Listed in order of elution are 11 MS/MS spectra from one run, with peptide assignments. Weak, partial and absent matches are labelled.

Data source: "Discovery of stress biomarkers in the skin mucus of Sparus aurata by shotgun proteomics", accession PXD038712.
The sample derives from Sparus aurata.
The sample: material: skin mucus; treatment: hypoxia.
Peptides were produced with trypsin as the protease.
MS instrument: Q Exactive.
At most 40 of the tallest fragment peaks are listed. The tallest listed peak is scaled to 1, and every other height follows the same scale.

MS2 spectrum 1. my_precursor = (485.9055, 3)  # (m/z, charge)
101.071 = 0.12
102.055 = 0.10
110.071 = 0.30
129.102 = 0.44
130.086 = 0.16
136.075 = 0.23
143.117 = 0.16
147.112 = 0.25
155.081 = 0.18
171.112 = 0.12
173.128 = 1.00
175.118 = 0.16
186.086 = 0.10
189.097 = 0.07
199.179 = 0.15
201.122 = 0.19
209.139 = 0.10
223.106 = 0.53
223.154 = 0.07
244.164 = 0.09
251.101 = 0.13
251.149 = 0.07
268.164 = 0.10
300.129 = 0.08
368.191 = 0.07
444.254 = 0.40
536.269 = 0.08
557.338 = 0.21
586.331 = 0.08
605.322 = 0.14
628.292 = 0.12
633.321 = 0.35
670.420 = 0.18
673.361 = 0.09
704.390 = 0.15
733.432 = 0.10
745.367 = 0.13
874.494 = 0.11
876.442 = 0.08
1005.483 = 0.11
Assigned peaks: y1 +K at 147.11, y4 +PYE at 536.27, y5 +P at 633.32, y7 +DK at 876.44, y8 +E at 1005.48, y10++ +SY at 628.29, b2 +SL at 201.12, y1-H2O at 129.10, y1-NH3 at 130.09, a2 at 173.13, imm(E) at 102.06, imm(Y) at 136.08
Shortlist:
#1 SLSYEDKPPYEK (prob. 99%)
Modified residues: none; Formula: C66H98N14O23; Share of listed intensity explained: 43%; Cleavages seen: 6 of 11

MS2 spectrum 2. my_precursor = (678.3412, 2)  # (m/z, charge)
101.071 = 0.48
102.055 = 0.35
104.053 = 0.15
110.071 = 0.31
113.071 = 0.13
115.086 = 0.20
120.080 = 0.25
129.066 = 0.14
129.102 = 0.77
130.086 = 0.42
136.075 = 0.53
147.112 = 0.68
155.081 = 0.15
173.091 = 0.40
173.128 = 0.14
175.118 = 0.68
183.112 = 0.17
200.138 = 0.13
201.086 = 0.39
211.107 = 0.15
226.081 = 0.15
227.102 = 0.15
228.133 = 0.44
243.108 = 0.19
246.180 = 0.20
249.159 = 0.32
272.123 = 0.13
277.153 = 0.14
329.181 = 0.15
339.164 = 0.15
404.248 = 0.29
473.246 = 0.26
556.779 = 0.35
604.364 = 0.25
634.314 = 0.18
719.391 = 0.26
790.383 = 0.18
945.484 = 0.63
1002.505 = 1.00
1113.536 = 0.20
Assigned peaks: y1 +K at 147.11, b2 +LY at 277.15, y1-H2O at 129.10, y1-NH3 at 130.09, y2-H2O at 200.14, y3-NH3 at 329.18, a2 at 249.16, imm(Q) at 101.07, imm(H) at 110.07, imm(F) at 120.08, imm(Y) at 136.08
Shortlist:
#1 LYYASGHAFQAK (prob. 60%)

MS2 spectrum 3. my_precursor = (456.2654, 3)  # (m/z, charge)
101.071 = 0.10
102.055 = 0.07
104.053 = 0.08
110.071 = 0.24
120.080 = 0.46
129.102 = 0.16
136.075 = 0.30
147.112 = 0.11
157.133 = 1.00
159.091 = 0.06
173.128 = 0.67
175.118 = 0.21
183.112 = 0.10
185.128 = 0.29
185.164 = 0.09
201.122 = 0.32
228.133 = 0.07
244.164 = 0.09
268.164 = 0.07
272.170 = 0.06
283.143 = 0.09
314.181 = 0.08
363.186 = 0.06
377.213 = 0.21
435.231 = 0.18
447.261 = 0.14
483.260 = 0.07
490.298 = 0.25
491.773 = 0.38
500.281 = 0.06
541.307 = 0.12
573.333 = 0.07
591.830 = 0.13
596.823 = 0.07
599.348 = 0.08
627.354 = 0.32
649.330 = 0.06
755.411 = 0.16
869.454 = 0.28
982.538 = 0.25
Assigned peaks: y1 +R at 175.12, y3 +TT at 377.21, y4 +L at 490.30, y5 +H at 627.35, y5++ at 314.18, y6 +Q at 755.41, y7 +N at 869.45, y7++ at 435.23, y8 +L at 982.54, y8++ at 491.77, y9++ +V at 541.31, y10++ +T at 591.83, b2 +AL at 185.13, y8-NH3++ at 483.26, b3-H2O at 268.16, a2 at 157.13, internal TV-CO at 173.13, internal TV-H2O at 183.11, internal TV at 201.12, internal LN at 228.13, imm(Q) at 101.07, imm(H) at 110.07
Shortlist:
#1 ALTVLNQHLTTR (prob. 99%)
Modified residues: none; Formula: C59H103N19O18; Share of listed intensity explained: 72%; Cleavages seen: 9 of 11

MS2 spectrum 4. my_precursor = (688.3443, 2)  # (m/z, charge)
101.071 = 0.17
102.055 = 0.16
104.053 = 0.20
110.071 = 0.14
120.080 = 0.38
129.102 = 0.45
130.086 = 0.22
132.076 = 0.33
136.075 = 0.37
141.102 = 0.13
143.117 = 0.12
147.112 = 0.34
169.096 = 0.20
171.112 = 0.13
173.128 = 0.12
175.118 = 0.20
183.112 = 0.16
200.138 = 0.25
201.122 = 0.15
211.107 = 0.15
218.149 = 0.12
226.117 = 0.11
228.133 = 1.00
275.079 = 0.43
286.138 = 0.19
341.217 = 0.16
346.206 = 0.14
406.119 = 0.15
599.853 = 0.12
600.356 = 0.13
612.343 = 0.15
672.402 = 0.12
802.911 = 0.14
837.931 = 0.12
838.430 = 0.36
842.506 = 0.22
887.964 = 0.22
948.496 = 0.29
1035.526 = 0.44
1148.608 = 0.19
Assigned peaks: y1 +K at 147.11, y2 +A at 218.15, y3 +Q at 346.21, y6 +NLV at 672.40, y8 +GL at 842.51, b2 +NC[+57.0215] at 275.08, b3 +M at 406.12, y1-H2O at 129.10, y1-NH3 at 130.09, y2-H2O at 200.14, y2-NH3 at 201.12, imm(Q) at 101.07, imm(M) at 104.05
Shortlist:
#1 NC[+57.0215]MQGLNLVQAK (prob. 99%)
Modified residues: carbamidomethylation on C2; Formula: C56H98N18O18S2; Share of listed intensity explained: 32%; Cleavages seen: 7 of 11
Further peaks fit a co-eluting peptide: INLSGAESTALATK (2+), giving b2 at 228.13, b3 at 341.22, y10 at 948.50, y11 at 1035.53, y12 at 1148.61

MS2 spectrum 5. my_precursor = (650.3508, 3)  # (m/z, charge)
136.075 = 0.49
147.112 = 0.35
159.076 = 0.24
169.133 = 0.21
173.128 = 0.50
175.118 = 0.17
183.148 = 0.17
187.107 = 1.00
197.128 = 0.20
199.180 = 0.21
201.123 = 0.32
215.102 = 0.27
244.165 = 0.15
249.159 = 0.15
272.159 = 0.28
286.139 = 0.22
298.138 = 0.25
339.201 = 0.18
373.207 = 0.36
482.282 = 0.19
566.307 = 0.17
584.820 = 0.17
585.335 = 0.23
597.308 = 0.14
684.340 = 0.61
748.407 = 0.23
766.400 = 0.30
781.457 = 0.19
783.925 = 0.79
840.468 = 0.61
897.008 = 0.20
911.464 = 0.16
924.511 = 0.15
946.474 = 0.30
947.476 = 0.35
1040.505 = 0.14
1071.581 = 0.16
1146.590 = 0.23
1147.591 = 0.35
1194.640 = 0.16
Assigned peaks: y1 +R at 175.12, y4 +LHG at 482.28, y5 +D at 597.31, y6 +S at 684.34, y8 +NI at 911.46, y9 +E at 1040.51, b2 +VP at 197.13, b5 +LQF at 585.34, b7 +PV at 781.46, a2 at 169.13
Shortlist:
#1 VPLQFPVQENISDLHGR (prob. 90%)
Modified residues: none; Formula: C87H137N25O26; Share of listed intensity explained: 19%; Cleavages seen: 9 of 16

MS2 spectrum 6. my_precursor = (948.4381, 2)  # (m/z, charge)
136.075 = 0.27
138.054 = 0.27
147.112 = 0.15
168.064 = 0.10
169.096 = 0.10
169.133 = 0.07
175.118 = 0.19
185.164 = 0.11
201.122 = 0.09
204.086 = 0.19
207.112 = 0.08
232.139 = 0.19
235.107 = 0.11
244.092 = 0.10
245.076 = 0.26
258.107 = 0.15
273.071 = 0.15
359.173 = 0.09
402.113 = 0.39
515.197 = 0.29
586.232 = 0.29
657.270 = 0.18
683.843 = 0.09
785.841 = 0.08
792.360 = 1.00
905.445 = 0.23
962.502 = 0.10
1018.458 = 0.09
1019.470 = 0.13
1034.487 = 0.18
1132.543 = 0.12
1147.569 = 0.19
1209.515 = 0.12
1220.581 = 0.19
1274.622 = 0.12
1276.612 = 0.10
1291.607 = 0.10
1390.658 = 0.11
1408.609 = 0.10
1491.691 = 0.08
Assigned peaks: y1 +R at 175.12, y2 +G at 232.14, y7 at 792.36, y8 +I at 905.45, y9 +E at 1034.49, y10 +L at 1147.57, y11 +E at 1276.61, y12 +N at 1390.66, y13 +T at 1491.69, b3 +ADA at 258.11, imm(Y) at 136.08
Shortlist:
#1 ADAFTNELEIPGQYDGR (prob. 99%)
Modified residues: none; Formula: C82H122N22O30; Share of listed intensity explained: 39%; Cleavages seen: 10 of 16

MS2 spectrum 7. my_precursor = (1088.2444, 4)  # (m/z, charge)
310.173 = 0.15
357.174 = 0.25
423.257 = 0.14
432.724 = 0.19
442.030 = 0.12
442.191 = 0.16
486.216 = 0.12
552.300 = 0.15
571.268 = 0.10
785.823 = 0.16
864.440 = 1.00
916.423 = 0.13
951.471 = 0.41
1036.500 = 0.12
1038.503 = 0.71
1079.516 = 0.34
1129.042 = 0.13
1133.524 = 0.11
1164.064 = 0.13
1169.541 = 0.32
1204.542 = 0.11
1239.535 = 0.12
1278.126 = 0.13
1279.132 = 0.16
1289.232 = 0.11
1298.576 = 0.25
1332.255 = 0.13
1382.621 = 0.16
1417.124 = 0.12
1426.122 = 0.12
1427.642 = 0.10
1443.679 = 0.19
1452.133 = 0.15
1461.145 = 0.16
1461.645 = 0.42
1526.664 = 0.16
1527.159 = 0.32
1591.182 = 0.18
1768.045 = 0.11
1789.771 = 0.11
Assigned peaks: y2 +YK at 310.17, y3 +L at 423.26, y4 +E at 552.30, y7 +PSQ at 864.44, y7++ at 432.72, y8 +S at 951.47, y9 +S at 1038.50, y10 +M at 1169.54, y11 +E at 1298.58, b4 at 357.17, b5 +E at 486.22, b28++ at 1461.15, b29++ +M at 1526.66, b30++ +E at 1591.18, b27-NH3++ at 1417.12, b28-H2O++ at 1452.13, internal PSQE at 442.19, b28++ iso1 at 1461.65, b29++ iso1 at 1527.16
Shortlist:
#1 DAVAEQLDGDRPDDGAESVLIEHQSDSAMEMSSPSQELYK (prob. 90%)
Modified residues: none; Formula: C179H281N49O73S2; Share of listed intensity explained: 65%; Cleavages seen: 11 of 39

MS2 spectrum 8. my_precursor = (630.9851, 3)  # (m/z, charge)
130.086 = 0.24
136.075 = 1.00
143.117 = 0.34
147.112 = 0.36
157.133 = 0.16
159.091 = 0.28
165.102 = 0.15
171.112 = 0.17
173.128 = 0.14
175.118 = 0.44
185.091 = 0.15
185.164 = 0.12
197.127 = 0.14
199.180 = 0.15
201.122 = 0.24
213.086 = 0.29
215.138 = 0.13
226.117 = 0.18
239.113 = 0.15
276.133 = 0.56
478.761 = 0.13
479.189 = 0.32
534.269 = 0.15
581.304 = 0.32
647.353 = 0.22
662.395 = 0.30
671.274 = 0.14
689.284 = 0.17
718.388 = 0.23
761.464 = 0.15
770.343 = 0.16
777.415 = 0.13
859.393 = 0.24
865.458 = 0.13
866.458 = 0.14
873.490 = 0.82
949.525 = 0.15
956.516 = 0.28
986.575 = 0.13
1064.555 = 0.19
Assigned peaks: y1 +K at 147.11, y8 at 956.52, y8++ at 478.76, b2 +HT at 239.11, b6 at 689.28, y1-NH3 at 130.09, b6-H2O at 671.27, b7-H2O at 770.34, imm(Y) at 136.08
Shortlist:
#1 HTFTDSVFPYIAHLDK (prob. 90%)
Modified residues: none; Formula: C89H127N21O25; Share of listed intensity explained: 27%; Cleavages seen: 4 of 15

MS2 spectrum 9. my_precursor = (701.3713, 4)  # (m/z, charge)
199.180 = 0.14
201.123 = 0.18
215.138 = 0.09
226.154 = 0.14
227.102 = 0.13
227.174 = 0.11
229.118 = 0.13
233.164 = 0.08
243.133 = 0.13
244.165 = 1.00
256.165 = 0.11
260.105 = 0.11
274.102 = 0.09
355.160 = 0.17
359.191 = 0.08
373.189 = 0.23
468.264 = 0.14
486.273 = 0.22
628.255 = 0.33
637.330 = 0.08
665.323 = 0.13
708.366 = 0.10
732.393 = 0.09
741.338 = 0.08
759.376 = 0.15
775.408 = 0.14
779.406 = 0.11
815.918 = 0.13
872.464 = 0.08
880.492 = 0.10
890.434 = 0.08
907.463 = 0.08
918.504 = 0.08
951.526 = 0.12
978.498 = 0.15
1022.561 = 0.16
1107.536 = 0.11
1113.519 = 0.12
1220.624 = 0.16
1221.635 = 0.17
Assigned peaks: y2 +PK at 244.17, y3 +D at 359.19, y8 at 880.49, y9 +A at 951.53, y10 +A at 1022.56, y14++ at 732.39, b2 +QM at 260.11, b3 +L at 373.19, b4 +L at 486.27, b10 at 1113.52, y2-H2O at 226.15, b4-H2O at 468.26, internal LL-CO at 199.18, internal DL-CO at 201.12, internal LE-CO at 215.14, internal PE at 227.10, internal LL at 227.17, internal DL at 229.12, internal LE at 243.13, internal SAD at 274.10, internal PEQ at 355.16, internal PEQSAD at 628.26
Shortlist:
#1 QMLLPEQSADLLLEAQAATGHIIDPK (prob. 90%)
Modified residues: none; Formula: C123H204N32O40S; Share of listed intensity explained: 67%; Cleavages seen: 10 of 25

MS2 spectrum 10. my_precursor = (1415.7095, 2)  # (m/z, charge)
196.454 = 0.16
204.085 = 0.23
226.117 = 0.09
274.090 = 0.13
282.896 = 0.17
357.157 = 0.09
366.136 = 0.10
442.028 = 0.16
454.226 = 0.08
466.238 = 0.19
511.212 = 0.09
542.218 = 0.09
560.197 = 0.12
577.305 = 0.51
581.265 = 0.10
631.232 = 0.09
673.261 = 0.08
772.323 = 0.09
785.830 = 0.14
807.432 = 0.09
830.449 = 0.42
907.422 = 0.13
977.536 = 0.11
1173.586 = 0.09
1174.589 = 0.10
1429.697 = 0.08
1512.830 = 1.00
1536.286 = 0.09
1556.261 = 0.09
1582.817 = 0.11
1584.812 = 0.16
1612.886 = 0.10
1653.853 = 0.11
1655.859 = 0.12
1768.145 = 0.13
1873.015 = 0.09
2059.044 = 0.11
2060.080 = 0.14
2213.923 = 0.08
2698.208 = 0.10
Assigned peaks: y3 +YQR at 466.24, y4 +D at 581.27, y6 +LI at 807.43, y8 +AV at 977.54, y13 at 1512.83, y16 +NFV at 1873.02, b5 at 542.22, b6 +M at 673.26, b7 +V at 772.32, internal PQM at 357.16
Shortlist:
#1 SNDPQMVGENFVPPLLDAVLIDYQR (prob. 90%)
Modified residues: none; Formula: C126H196N32O40S; Share of listed intensity explained: 32%; Cleavages seen: 9 of 24

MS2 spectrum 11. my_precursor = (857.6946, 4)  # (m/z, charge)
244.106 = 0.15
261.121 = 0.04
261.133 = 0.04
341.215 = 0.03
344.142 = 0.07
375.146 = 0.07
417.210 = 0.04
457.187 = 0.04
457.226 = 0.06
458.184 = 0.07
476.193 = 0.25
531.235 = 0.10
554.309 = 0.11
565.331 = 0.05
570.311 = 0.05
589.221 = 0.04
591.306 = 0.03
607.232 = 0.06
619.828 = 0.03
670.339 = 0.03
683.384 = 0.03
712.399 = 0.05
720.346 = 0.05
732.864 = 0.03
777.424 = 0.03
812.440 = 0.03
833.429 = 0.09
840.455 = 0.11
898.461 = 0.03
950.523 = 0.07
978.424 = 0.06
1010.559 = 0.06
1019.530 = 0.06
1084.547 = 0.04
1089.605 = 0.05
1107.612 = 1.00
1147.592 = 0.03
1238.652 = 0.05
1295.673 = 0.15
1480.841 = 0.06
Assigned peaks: y5 at 591.31, y6 +E at 720.35, y7 +L at 833.43, y9 +SV at 1019.53, y10 +Q at 1147.59, b15++ at 812.44, b17++ +GD at 898.46, b21++ at 1084.55
Shortlist:
#1 VPAHISILHVEQEVAGDETAALQSVLESDTLR (prob. 90%)
Modified residues: none; Formula: C148H243N41O52; Share of listed intensity explained: 10%; Cleavages seen: 8 of 31